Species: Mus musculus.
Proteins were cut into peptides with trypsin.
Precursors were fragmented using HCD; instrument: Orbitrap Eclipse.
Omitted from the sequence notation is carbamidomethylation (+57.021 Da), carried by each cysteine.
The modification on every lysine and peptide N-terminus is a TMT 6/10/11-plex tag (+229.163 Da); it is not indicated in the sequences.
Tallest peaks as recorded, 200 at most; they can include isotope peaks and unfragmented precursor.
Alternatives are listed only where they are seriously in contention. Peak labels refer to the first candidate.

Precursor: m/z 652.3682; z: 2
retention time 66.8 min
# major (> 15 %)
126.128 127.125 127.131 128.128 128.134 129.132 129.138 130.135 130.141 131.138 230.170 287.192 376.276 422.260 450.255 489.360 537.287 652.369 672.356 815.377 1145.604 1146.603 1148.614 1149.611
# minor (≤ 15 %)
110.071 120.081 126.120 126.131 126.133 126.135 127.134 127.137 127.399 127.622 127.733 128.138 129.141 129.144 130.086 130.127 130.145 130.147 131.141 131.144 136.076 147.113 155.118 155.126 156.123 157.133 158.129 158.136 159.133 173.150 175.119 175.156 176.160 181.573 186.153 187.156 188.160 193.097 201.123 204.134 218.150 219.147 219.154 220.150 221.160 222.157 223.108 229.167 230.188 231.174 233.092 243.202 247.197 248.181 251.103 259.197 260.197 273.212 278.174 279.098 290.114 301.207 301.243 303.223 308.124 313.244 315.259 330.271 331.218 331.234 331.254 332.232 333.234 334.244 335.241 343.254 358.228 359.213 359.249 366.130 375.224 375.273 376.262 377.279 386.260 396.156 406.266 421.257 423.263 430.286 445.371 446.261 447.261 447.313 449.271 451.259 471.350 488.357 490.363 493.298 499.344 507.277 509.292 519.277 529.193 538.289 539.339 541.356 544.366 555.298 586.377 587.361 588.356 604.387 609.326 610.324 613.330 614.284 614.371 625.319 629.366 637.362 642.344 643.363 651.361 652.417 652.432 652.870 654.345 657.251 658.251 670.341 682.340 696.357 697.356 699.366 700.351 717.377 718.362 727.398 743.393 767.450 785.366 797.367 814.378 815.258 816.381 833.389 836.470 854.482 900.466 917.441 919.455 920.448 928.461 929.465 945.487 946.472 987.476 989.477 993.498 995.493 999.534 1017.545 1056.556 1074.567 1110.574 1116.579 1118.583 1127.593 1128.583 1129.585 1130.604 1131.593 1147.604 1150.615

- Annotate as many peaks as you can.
  126.120 reporter
126.128 reporter
126.131 reporter
126.133 reporter
126.135 reporter
127.125 reporter
127.131 reporter
127.134 reporter
127.137 reporter
128.128 reporter
128.134 reporter
128.138 reporter
129.132 reporter
129.138 reporter
129.141 reporter
129.144 reporter
130.127 reporter
130.135 reporter
130.141 reporter
130.145 reporter
130.147 reporter
131.138 reporter
131.141 reporter
131.144 reporter
136.076 imm(Y)
223.108 int(YS-CO)
230.170 whole tag
231.174 whole tag 13C
233.092 int(YS-H2O)
251.103 int(YS)
259.197 a1
279.098 int(YD)
287.192 b1
359.249 y1-NH3
366.130 int(SYD)
375.224 y4-H2O++
376.276 y1
377.279 y1 13C
422.260 a2
423.263 a2 13C
450.255 b2
451.259 b2 13C
471.350 y2-H2O
489.360 y2
490.363 y2 13C
509.292 a3
519.277 b3-H2O
529.193 int(YSYD)
537.287 b3
538.289 b3 13C
586.377 y3-H2O
587.361 y3-NH3
604.387 y3
643.363 parent-H2O++
652.369 parent++
652.870 parent++ 13C
672.356 a4
682.340 b4-H2O
700.351 b4
767.450 y4
797.367 b5-H2O
815.377 b5
816.381 b5 13C
836.470 y5-H2O
854.482 y5
900.466 a6
928.461 b6
929.465 b6 13C
999.534 y6-H2O
1017.545 y6

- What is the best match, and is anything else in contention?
  GYSYDLK
Est. probability: 99%

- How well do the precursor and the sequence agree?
  The m/z calculates to 652.3686, so the error is -0.5 ppm.

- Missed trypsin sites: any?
  There are none.